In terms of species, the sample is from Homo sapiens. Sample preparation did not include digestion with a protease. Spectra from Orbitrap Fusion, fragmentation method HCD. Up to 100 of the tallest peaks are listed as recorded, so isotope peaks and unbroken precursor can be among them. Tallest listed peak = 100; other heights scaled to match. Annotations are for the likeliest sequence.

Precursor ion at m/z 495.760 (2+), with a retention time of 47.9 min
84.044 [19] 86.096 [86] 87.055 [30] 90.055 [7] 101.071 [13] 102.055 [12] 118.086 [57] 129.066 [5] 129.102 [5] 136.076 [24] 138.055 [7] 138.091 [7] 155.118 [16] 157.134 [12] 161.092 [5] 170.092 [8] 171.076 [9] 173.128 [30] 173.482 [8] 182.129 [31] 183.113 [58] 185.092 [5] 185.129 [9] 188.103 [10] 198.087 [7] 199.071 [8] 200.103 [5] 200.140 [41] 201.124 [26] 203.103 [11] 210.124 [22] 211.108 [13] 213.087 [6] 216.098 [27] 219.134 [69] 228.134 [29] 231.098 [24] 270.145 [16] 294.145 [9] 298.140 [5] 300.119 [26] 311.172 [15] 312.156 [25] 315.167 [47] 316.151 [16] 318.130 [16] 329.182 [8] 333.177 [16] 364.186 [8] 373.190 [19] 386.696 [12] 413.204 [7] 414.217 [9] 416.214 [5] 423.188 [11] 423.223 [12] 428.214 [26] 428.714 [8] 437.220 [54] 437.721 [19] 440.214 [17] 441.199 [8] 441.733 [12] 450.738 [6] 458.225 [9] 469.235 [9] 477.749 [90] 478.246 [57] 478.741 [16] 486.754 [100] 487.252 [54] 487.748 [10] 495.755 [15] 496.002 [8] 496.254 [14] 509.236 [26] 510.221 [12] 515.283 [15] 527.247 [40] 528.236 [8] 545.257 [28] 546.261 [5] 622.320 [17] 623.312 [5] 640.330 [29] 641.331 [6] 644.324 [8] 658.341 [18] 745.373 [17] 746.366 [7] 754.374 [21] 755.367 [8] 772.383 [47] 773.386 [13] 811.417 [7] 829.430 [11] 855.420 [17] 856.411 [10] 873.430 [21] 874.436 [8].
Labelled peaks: 118.086 = y(1); 219.134 = y(2); 333.177 = y(3); 228.134 = b(2); 329.182 = b(3); 458.225 = b(4); 545.257 = b(5); 658.341 = b(6); 772.383 = b(7); 873.430 = b(8); 201.124 = y(2)-18; 315.167 = y(3)-18; 316.151 = y(3)-17; 515.283 = y(5)-18; 644.324 = y(6)-18; 745.373 = y(7)-18; 210.124 = b(2)-18; 211.108 = b(2)-17; 311.172 = b(3)-18; 312.156 = b(3)-17; 440.214 = b(4)-18; 441.199 = b(4)-17; 527.247 = b(5)-18; 640.330 = b(6)-18; 754.374 = b(7)-18; 855.420 = b(8)-18; 856.411 = b(8)-17; 101.071 = a(1); 200.140 = a(2); 486.754 = parent-18(2+); 188.103 = NT-28 internal; 198.087 = NT-18 internal; 203.103 = TE-28 internal; 213.087 = TE-18 internal; 216.098 = NT internal; 231.098 = TE internal; 300.119 = TES-18 internal; 318.130 = TES internal; 416.214 = SINT internal; 84.044 = E-18 immonium; 86.096 = L/I immonium; 87.055 = N immonium; 102.055 = E immonium; 487.252 = parent-18(2+) M+1; 546.261 = b(5) M+1; 641.331 = b(6)-18 M+1; 773.386 = b(7) M+1; 874.436 = b(8) M+1
Proposed sequence: QVTESINTV 0.99
Mods: none
Bond coverage: 7 of 8
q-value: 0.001
Source protein: Zinc finger and BTB domain-containing protein 43 (ZBTB43, O43298)
Protein positions: 268-276
Order taken from the database: Q1-V2